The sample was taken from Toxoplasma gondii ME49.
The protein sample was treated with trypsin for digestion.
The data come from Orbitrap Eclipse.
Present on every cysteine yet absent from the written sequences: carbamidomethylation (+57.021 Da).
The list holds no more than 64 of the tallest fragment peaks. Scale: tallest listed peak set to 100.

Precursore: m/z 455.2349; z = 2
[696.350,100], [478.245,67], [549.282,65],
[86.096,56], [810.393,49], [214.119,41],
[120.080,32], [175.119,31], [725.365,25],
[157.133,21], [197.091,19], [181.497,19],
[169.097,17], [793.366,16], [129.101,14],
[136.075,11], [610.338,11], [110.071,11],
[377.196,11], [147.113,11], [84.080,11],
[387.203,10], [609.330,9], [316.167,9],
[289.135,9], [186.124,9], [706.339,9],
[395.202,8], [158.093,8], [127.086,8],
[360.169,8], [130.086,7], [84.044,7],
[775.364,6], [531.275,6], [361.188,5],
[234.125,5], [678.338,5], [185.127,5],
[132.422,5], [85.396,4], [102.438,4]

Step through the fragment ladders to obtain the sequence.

The precursor, m/z 455.2349 with charge state 2+, has neutral mass 908.455 Da.

y ions, from the C-terminus, starting at water plus a proton (19.018):
y1 175.119: +156.101 = R
y3 377.196: +202.077 = a gap that could be A + M, or D + S, or T + T
y4 478.245: +101.049 = T
y5 549.282: +71.037 = A
y6 696.350: +147.068 = F
y7 810.393: +114.043 = N
Spacing between the final y ion and MH+: 99.07 = V

b series | from N-terminus | start H+ (1.007):
b2 214.119: +213.112 = a gap that could be G + R, or N + V
b3 361.188: +147.069 = F

These steps get as far as VNFAT<202.077>R, leaving the gaps open.

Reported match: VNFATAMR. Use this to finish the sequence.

AM accounts for the 202.077 gap (calc. 202.078).
Peptide mass: 908.454 Da (calculated).

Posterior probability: 99%
Explained peaks: 120.080 -> imm F, 158.093 -> y1-NH3, 175.119 -> y1, 186.124 -> a2, 197.091 -> b2-NH3, 214.119 -> b2, 289.135 -> y2-NH3, 360.169 -> y3-NH3, 361.188 -> b3, 377.196 -> y3, 478.245 -> y4, 531.275 -> y5-H2O, 549.282 -> y5, 678.338 -> y6-H2O, 696.350 -> y6, 793.366 -> y7-NH3, 810.393 -> y7